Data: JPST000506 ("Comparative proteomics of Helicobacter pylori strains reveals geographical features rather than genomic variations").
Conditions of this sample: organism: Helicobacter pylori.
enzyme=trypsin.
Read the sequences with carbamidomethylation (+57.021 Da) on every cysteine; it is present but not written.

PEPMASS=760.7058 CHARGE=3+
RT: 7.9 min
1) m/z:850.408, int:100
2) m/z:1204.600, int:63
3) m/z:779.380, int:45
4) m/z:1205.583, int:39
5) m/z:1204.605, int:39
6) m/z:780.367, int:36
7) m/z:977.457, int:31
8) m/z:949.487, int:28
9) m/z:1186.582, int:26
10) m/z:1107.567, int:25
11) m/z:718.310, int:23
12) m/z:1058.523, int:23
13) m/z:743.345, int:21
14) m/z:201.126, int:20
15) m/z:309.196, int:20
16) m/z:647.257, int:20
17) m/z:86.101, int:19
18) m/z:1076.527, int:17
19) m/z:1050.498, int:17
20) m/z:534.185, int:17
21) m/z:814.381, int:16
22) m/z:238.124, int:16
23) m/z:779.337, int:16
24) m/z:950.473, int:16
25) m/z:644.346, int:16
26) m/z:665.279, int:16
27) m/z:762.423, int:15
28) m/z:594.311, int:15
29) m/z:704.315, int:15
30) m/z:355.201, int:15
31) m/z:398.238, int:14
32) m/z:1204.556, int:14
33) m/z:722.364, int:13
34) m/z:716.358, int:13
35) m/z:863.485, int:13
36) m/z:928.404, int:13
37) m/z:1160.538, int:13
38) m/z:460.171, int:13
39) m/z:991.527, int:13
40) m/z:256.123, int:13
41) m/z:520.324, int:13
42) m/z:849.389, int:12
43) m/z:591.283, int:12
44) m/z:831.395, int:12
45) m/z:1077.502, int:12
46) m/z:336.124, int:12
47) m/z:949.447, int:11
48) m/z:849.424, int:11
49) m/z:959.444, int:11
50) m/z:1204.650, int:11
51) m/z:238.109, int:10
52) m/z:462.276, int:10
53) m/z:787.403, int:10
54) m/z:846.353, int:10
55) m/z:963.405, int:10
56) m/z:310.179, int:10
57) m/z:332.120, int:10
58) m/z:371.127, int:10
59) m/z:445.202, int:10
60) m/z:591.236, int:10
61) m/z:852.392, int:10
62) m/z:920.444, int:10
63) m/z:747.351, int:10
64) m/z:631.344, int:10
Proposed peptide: LSEDGYLAAGVPGTVAGMEAMLK - secure
PTMs: none; Molecular formula: C99H162N24O33S2; Share of listed intensity explained: 40%
Annotation: y4 462.28; y6 722.36; y7 779.38; y8 850.41; y9 949.49; y11 1107.57; y12 1204.61; y15 2+ 716.36; b2 201.13; b6 665.28; b8 849.39; b9 920.44; b10 977.46; b11 1076.53; y12-H2O 1186.58; b6-H2O 647.26; b8-H2O 831.40; b10-H2O 959.44; b11-H2O 1058.52